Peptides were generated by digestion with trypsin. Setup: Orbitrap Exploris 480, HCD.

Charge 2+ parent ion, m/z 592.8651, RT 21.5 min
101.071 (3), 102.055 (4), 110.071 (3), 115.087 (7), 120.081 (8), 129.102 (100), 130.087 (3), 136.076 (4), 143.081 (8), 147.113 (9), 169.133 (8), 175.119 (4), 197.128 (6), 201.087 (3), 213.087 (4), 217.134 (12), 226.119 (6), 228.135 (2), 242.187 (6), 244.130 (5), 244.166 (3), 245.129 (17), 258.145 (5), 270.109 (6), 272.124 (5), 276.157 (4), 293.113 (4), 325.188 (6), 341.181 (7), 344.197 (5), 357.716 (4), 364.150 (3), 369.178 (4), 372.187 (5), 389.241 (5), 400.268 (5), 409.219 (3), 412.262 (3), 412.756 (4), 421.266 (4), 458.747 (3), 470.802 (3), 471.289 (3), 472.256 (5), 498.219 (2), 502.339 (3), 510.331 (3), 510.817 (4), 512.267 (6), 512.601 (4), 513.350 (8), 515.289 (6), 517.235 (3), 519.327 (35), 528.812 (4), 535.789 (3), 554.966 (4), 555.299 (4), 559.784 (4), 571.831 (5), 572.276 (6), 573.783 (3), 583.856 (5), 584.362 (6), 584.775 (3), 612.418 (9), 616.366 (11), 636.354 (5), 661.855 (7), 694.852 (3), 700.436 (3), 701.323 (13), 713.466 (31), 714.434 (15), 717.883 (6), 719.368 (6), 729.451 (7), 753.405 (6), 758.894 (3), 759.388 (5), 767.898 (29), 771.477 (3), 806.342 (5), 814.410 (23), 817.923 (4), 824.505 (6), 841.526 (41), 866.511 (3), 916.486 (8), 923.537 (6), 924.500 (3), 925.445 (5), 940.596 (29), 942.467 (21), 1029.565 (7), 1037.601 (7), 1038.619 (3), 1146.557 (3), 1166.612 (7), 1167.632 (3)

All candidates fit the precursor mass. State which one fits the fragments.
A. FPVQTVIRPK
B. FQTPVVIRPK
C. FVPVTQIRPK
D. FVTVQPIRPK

Option: A; peptide: FPVQTVIRPK. The b and y ions that match come to 15 for A, 8 for B, 10 for C and 7 for D.

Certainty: 0.99
Peak assignments:
147.113: y1
244.166: y2
400.268: y3
513.350: y4
612.418: y5
713.466: y6
841.526: y7
421.266: y7++
940.596: y8
470.802: y8++
519.327: y9++
245.129: b2
344.197: b3
472.256: b4
1038.619: b9
129.102: y1-H2O
130.087: y1-NH3
824.505: y7-NH3
412.262: y7-H2O++
412.756: y7-NH3++
510.817: y9-NH3++
217.134: a2
583.856: parent-H2O++
325.188: int PVQ
101.071: immonium Q
120.081: immonium F
584.362: parent-H2O++ 13C
Apparently also in the isolation window: DKQLEYSFR (2+), giving y1 175.119, b2 244.130, b3 372.187, y3 409.219, y5 701.323, y6 814.410, y7 942.467